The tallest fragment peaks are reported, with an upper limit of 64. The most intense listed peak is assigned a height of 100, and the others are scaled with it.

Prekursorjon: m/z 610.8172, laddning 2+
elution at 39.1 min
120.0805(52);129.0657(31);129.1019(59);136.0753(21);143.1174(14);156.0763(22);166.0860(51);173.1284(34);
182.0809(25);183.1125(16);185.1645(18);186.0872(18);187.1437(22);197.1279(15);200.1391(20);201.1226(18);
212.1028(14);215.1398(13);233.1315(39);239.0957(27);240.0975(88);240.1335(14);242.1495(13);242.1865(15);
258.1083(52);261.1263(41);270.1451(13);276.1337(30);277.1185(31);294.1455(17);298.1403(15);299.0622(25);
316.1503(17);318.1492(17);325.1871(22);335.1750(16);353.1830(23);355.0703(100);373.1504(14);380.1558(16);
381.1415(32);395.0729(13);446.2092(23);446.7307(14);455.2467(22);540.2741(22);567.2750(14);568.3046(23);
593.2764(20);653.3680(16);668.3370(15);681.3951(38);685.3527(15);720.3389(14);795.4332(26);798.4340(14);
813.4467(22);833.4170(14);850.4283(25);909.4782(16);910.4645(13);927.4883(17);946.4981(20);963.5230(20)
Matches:
- EQIKSLNNQF	confident, 99%
Modifications: none
Error: +0.1 ppm
Explained intensity: 36%
Bonds covered: 4 of 9
Source protein: Keratin, type II cytoskeletal 1 (KRT1, P04264)
Measured neutral mass: 1219.620 Da
Termini: one end was not made by the enzyme
Residues the ladder does not order: E1-Q2, I3-N7
Explained peaks:
120.0805(52) [imm. F];129.0657(31) [none];129.1019(59) [none];136.0753(21) [none];143.1174(14) [none];156.0763(22) [none];166.0860(51) [y1];173.1284(34) [none];
182.0809(25) [none];183.1125(16) [none];185.1645(18) [none];186.0872(18) [none];187.1437(22) [none];197.1279(15) [none];200.1391(20) [none];201.1226(18) [none];
212.1028(14) [none];215.1398(13) [none];233.1315(39) [none];239.0957(27) [none];240.0975(88) [b2-18];240.1335(14) [none];242.1495(13) [none];242.1865(15) [none];
258.1083(52) [b2];261.1263(41) [none];270.1451(13) [none];276.1337(30) [y2-18];277.1185(31) [y2-17];294.1455(17) [y2];298.1403(15) [none];299.0622(25) [none];
316.1503(17) [none];318.1492(17) [none];325.1871(22) [none];335.1750(16) [none];353.1830(23) [b3-18];355.0703(100) [none];373.1504(14) [none];380.1558(16) [none];
381.1415(32) [none];395.0729(13) [none];446.2092(23) [none];446.7307(14) [none];455.2467(22) [b8-18^2];540.2741(22) [none];567.2750(14) [none];568.3046(23) [b5-18];
593.2764(20) [none];653.3680(16) [none];668.3370(15) [none];681.3951(38) [b6-18];685.3527(15) [none];720.3389(14) [none];795.4332(26) [b7-18];798.4340(14) [none];
813.4467(22) [b7];833.4170(14) [y7-17];850.4283(25) [none];909.4782(16) [b8-18];910.4645(13) [b8-17];927.4883(17) [b8];946.4981(20) [y8-17];963.5230(20) [y8]

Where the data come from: Sampled organism(s): Homo sapiens. Digest: chymotrypsin. Peptides were fragmented with HCD and the spectra were recorded on Orbitrap Eclipse.